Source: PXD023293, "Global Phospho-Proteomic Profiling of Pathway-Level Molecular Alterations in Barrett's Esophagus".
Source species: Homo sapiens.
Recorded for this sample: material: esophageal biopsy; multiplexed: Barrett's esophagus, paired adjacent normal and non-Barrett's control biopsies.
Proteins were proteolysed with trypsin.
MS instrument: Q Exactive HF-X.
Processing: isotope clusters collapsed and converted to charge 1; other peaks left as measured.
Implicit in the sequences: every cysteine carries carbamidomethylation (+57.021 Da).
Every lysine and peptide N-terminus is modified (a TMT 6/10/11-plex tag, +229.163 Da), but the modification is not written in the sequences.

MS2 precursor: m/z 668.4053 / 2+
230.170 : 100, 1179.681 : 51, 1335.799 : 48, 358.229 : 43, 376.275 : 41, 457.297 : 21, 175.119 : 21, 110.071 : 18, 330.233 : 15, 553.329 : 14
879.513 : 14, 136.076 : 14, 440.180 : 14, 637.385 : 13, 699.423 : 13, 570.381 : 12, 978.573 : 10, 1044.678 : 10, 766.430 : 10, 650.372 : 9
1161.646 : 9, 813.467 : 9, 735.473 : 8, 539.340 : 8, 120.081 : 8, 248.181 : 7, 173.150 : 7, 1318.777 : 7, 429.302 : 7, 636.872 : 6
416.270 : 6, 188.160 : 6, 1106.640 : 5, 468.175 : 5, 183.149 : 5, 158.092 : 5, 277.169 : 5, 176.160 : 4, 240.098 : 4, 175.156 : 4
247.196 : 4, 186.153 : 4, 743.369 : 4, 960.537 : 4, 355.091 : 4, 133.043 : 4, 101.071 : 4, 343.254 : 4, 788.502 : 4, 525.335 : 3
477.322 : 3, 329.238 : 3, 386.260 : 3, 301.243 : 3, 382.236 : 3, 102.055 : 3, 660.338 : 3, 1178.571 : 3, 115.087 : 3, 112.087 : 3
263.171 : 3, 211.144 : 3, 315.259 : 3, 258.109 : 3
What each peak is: 376.28 (y1); 637.39 (y3); 766.43 (y4); 879.51 (y5); 978.57 (y6); 358.23 (b1); 457.30 (b2); 570.38 (b3); 699.42 (b4); 813.47 (b5); 960.54 (b6); 330.23 (a1); 429.30 (a2); 1335.80 (precursor); 101.07 (immonium Q); 102.06 (immonium E); 120.08 (immonium F); 230.17 (tag ion)
Best candidate: QVLENFK
Certainty: 99%
Close rivals: none in contention
Chemical formula: C56[13C]8H104N12[15N]2O16 | Theoretical neutral mass: 1334.7964 Da | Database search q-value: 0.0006 | Organism: Homo sapiens | Observed mass: 1334.796 Da